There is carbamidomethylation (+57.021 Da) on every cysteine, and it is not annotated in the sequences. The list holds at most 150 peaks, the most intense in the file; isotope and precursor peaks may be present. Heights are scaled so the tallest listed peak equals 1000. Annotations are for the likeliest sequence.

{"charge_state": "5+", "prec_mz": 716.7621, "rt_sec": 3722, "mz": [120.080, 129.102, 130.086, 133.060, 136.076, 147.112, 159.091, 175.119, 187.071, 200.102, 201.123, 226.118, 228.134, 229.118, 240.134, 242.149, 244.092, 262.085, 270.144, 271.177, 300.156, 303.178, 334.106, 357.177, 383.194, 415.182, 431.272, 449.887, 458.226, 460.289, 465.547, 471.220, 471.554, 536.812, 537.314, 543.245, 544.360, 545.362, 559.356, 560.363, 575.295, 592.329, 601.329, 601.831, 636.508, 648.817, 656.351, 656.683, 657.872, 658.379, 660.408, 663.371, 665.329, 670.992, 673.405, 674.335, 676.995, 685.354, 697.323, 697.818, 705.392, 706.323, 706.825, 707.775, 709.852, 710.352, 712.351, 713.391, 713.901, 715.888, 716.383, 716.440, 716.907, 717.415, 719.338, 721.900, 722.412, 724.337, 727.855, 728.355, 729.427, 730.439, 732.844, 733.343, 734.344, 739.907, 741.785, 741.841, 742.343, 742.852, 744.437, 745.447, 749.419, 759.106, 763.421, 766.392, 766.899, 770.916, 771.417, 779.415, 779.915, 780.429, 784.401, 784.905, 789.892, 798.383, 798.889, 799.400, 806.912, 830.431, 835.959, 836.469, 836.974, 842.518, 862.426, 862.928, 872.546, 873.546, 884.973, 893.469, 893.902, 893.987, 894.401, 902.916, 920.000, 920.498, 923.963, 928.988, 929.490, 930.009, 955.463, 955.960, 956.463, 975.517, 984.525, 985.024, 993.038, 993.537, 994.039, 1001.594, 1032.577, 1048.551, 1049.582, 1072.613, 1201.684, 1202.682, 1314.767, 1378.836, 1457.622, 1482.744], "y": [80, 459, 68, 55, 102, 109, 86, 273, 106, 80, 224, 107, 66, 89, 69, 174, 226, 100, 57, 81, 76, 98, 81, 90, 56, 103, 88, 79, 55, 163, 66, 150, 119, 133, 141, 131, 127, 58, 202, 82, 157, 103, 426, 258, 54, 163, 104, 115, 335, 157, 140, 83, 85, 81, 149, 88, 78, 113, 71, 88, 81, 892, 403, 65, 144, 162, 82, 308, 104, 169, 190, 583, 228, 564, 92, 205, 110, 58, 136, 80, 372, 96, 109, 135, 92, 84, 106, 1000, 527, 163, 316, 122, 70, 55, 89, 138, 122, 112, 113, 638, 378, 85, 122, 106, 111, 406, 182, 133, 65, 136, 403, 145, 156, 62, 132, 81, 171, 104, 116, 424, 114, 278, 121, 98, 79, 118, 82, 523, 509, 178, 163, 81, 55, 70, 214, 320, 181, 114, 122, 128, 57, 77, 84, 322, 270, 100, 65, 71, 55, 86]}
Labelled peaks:
y1 +R: 175.119
y2 +Q: 303.178
y3 +K: 431.272
y4 +L: 544.360
y5 +E: 673.405
y6 +A: 744.437
y7 +K: 872.546
y8 +E: 1001.594
y9 +A: 1072.613
y9++: 536.812
y10++ +E: 601.329
y11++ +L: 657.872
y12++ +Q: 721.900
y13++ +D: 779.415
y14++ +I: 835.959
y15++ +D: 893.469
y16++ +A: 928.988
y17++ +Q: 993.038
y18++ +L: 1049.582
b2++ +KK: 129.102
b8: 1048.551
b9++ +T: 575.295
b10++ +M(ox): 648.817
b11++ +D: 706.323
b11+++: 471.220
b12++ +A: 741.841
b13++ +L: 798.383
b14++ +Q: 862.426
b16++ +AD: 955.463
y10-H2O++: 592.329
y12-NH3++: 713.391
y13-NH3++: 770.916
y15-NH3++: 884.973
y16-H2O++: 920.000
y17-NH3++: 984.525
b11-H2O++: 697.323
b11-NH3++: 697.818
b12-H2O++: 732.844
b12-NH3++: 733.343
internal DA: 187.071
internal QA: 200.102
internal DI-CO: 201.123
internal DI: 229.118
internal LQ: 242.149
internal DQ: 244.092
internal DAL: 300.156
internal M(ox)DA: 334.106
internal IDQ: 357.177
internal ADID: 415.182
internal EAEK: 458.226
imm(F): 120.080
b11+++ M+1: 471.554
y9++ M+1: 537.314
y4 M+1: 545.362
y10++ M+1: 601.831
y11++ M+1: 658.379
b11++ M+1: 706.825
b12++ M+1: 742.343
y6 M+1: 745.447
y13-NH3++ M+1: 771.417
y13++ M+1: 779.915
b13++ M+1: 798.889
b14++ M+1: 862.928
y7 M+1: 873.546
y16-H2O++ M+1: 920.498
y16++ M+1: 929.490
b16++ M+1: 955.960
b16++ M+2: 956.463
y17-NH3++ M+1: 985.024
y17++ M+1: 993.537
y17++ M+2: 994.039
Plausible peptides:
1. KKEKEFEETM(ox)DALQADIDQLEAEKAELKQR (99%)
PTMs: oxidation on M10
Calculated mass: 3578.7774 Da
Precursor error: -0.9 ppm
Matched intensity: 61%
Protein match: Dynactin subunit 1 (DCTN1, Q14203)
Organism: Homo sapiens
Residues the ladder does not order: E3-E8

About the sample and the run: The specimen is from Homo sapiens. Proteolytic enzyme: trypsin. Note that fragmentation was by HCD.